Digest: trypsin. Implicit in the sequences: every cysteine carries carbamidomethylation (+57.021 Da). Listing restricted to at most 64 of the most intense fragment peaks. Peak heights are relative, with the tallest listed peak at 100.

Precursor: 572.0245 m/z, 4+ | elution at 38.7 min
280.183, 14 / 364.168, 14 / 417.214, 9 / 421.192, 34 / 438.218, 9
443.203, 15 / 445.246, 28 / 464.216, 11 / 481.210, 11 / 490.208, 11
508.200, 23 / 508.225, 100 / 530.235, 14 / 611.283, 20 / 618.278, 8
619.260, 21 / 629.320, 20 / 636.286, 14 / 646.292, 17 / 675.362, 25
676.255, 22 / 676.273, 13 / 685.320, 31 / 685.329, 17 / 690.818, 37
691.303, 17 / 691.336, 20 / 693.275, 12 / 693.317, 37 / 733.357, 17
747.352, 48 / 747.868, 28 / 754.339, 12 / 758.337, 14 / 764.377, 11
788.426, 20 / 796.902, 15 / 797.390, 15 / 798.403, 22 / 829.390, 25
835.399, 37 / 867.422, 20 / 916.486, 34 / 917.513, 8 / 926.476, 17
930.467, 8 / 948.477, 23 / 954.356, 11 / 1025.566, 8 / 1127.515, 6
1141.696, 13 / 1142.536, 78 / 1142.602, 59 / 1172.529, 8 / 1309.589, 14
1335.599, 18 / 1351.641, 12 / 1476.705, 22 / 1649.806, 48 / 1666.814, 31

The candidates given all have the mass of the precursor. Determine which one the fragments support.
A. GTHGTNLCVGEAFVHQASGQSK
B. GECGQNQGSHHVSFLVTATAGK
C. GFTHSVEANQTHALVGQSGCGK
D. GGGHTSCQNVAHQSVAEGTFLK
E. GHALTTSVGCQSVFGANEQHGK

C - GFTHSVEANQTHALVGQSGCGK.

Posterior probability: 99%
Fragment annotation: [(364.168, "y3"), (421.192, "y4"), (443.203, "b4"), (490.208, "y5-H2O"), (508.225, "y5"), (530.235, "b5"), (611.283, "b6-H2O"), (618.278, "y6-H2O"), (619.260, "y6-NH3"), (636.286, "y6"), (646.292, "b12-H2O++"), (676.273, "y7-NH3"), (690.818, "b13++"), (747.352, "b14++"), (758.337, "b7"), (764.377, "y15++"), (796.902, "b15++"), (829.390, "b8"), (1172.529, "b11"), (1309.589, "b12"), (1476.705, "b14-NH3"), (1649.806, "b16")]